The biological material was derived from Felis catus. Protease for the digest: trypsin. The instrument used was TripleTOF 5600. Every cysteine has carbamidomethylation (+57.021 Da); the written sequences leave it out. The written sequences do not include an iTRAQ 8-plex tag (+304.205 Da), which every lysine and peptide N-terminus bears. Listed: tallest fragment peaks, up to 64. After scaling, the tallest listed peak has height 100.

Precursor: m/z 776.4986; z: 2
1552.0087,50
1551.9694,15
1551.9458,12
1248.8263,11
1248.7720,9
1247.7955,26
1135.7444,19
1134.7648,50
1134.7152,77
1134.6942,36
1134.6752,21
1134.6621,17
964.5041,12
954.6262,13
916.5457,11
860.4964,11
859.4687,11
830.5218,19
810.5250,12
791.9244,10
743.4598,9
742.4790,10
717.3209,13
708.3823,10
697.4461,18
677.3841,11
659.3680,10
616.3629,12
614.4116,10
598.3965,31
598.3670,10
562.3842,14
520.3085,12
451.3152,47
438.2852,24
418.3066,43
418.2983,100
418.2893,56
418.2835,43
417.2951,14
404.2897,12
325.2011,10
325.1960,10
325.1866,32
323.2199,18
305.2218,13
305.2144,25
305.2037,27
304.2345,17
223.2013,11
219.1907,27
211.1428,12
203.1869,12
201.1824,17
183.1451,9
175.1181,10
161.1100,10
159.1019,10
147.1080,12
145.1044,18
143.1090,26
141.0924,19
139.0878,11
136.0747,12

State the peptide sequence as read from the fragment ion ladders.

With m/z 776.4986 and charge 2+, the precursor has a neutral mass of 1550.983 Da.

y ladder (C-terminus first), start = water + proton (19.018):
y1 451.3152: +432.2974 = K(+304.21)
y2 598.3965: +147.0813 = F
y3 697.4461: +99.0496 = V
y4 810.5250: +113.0789 = L/I
y 1134.7152: +324.1902 = a gap, left open
Delta (MH+ - last y): 417.27 = L/I with the terminal +304.21

b series read N-terminus first; origin at a proton (1.007):
b1 418.2983: +417.2910 = L/I with the terminal +304.21
b3 614.4116: +196.1133 = a gap that fits P + V (order open)
b4 742.4790: +128.0674 = Q
b6 954.6262: +212.1472 = a gap that fits L/I + V (order open)
Spacing between the final b ion and MH+ minus water: 579.35 = a gap that fits F + K(+304.21), or K(+304.21) + M(+15.99) (order open)

Putting the steps together: L[gap 196.1133]QLVFK. This is not a full sequence. Each L may be isoleucine.

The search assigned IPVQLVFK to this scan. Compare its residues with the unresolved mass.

The gap of 196.1133 is PV, calculated 196.121.
Peptide mass: 1551.001 Da (calculated).

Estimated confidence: 0.90
Peak labels: whole tag 305.2144; internal-PVQ 325.1866; b1 418.2983; y1 451.3152; y2 598.3965; b3 614.4116; y3 697.4461; b4 742.4790; y4 810.5250; b6 954.6262; y7 1134.7152; parent 1552.0087